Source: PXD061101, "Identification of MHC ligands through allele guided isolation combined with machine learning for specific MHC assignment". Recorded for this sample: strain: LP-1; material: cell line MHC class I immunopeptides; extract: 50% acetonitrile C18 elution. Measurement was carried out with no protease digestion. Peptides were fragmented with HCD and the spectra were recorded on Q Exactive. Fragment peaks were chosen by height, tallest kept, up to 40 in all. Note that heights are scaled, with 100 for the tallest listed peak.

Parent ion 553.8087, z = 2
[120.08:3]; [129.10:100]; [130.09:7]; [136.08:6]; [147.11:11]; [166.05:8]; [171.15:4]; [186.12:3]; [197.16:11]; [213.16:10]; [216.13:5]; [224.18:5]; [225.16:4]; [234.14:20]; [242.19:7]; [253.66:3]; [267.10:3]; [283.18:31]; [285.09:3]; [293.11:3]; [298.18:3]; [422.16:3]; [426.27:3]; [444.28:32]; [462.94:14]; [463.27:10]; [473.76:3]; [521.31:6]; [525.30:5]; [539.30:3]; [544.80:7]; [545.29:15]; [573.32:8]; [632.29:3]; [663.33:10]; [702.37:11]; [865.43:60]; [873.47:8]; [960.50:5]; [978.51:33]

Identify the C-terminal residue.
Lysine (K).

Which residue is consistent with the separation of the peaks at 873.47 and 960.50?
With a residue mass of 87.03, serine (S) matches the gap of 87.03.

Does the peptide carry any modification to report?
No modifications to list.

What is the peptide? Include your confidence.
KLYEEPLSK [near certain]

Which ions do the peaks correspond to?
y1-H2O at 129.10; y1-NH3 at 130.09; Y immonium at 136.08; y1 at 147.11; y2-H2O at 216.13; b2-H2O at 224.18; b2-NH3 at 225.16; y2 at 234.14; b2 at 242.19; int. YE at 293.11; int. PLS at 298.18; int. YEE at 422.16; y4-H2O at 426.27; y4 at 444.28; parent-H2O(2+) at 544.80; parent-NH3(2+) at 545.29; y5 at 573.32; b5 at 663.33; y6 at 702.37; y7 at 865.43; b7 at 873.47; b8 at 960.50; y8 at 978.51

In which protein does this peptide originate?
Serine/threonine-protein kinase ATR (ATR, Q13535), residues 289 to 297.

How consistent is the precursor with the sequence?
The calculated m/z equals 553.8082; accordingly, the error equals +0.8 ppm.